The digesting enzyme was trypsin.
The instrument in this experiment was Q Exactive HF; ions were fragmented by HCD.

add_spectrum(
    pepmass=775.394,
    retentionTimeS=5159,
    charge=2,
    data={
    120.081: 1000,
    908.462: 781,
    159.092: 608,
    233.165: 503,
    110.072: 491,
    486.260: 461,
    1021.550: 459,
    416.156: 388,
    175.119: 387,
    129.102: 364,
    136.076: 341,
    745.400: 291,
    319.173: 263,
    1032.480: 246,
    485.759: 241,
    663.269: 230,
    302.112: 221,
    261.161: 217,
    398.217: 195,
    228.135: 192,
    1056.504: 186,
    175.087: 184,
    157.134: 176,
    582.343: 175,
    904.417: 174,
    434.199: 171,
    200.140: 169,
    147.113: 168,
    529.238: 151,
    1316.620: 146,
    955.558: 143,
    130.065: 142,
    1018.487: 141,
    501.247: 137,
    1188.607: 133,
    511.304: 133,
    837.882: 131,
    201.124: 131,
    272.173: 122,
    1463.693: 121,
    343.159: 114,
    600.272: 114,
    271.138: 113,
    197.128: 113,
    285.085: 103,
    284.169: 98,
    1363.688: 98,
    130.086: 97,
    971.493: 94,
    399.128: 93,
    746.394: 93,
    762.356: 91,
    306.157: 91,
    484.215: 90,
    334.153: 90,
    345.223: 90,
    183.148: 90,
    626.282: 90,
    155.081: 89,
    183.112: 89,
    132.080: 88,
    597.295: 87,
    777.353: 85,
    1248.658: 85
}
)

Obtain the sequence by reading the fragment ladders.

In neutral form, the 2+ precursor at m/z 775.394 has a mass of 1548.773 Da.

y series, read from the C-terminus, starting from water plus a proton (19.018):
y1 147.113: +128.095 = K
y2 284.169: +137.056 = H
y? 398.217: +114.048 = tentatively N, or G + G
y? 511.304: +113.087 = L/I
y? 582.343: +71.039 = A
y? 745.400: +163.057 = Y
y? 908.462: +163.062 = Y
y? 1021.550: +113.088 = L/I
y? 1248.658: +227.108 = a gap that fits L/I + N, or Q + V (order open)
y? 1363.688: +115.030 = D
From the final y ion to the full peptide (MH+): 186.09 = W

b ladder from the N-terminus, baseline proton = 1.007:
b2 302.112: +301.105 = a gap that fits D + W (order open)
b3 416.156: +114.044 = N
b4 529.238: +113.082 = L/I

Reading, N- to C-terminus: WDNLLYYAL<114.048>HK (unresolved stretches are given as masses). Mass does not tell L from I, so L stands for either.

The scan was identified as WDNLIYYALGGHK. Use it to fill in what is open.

Gap 114.048 -> GG (114.043)
Calculated mass 1548.773 Da; observed 1548.773 Da.

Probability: 0.99
Fragment matches:
ion	m/z
immonium H	110.072
y(1)-H2O	129.102
y(1)-NH3	130.086
immonium Y	136.076
y(1)	147.113
immonium W	159.092
int. LGG	228.135
y(2)	284.169
b(2)	302.112
int. DNL	343.159
y(4)	398.217
b(3)-NH3	399.128
b(3)	416.156
a(4)	501.247
y(5)	511.304
b(4)	529.238
y(6)	582.343
y(7)	745.400
y(8)	908.462
y(9)	1021.550
y(11)	1248.658
y(12)	1363.688